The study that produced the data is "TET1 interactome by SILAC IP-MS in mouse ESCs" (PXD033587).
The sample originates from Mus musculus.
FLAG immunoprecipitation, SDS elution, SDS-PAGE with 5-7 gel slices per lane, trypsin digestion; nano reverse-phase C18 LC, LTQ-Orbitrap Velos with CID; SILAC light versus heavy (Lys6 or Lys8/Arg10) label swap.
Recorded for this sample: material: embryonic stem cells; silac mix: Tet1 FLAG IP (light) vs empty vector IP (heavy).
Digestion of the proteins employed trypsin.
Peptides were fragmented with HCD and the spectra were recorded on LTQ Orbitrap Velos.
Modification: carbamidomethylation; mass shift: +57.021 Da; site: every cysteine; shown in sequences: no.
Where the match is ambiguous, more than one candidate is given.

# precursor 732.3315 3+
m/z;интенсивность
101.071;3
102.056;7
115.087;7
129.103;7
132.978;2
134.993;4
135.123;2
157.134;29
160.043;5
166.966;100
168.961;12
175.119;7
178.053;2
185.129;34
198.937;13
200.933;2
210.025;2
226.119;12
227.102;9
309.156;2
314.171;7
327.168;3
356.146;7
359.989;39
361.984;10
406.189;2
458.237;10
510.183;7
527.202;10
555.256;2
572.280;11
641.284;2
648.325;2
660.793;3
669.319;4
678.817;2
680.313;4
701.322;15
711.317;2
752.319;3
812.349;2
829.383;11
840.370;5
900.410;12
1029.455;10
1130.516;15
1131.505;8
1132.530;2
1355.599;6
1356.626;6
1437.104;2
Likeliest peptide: ALEPEEGNPQTEAQENGPER (0.99)
Modifications: none
Elemental formula: C89H139N27O38
Calculated mass: 2193.9774 Da
Precursor mass error: -2.2 ppm
Bonds covered: 12 of 19
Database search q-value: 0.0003
From protein: 17S U2 SnRNP complex component HTATSF1 (Htatsf1, Q8BGC0)
Organism: Mus musculus
Observed mass: 2193.973 Da
Residues the ladder does not order: A1-L2, P4-E6, G7-N8, P9-Q10, G17-E19
Peak assignments:
* 101.071 = Q immonium
* 102.056 = E immonium
* 157.134 = a2
* 175.119 = y1
* 185.129 = b2
* 309.156 = PQT-H2O internal
* 314.171 = b3
* 327.168 = PQT internal
* 356.146 = EPE internal
* 406.189 = y7-H2O²⁺
* 458.237 = y4
* 555.256 = y5-NH3
* 572.280 = y5
* 669.319 = b6
* 701.322 = y6
* 812.349 = y7-NH3
* 829.383 = y7
* 840.370 = b8
* 900.410 = y8
* 1029.455 = y9
* 1130.516 = y10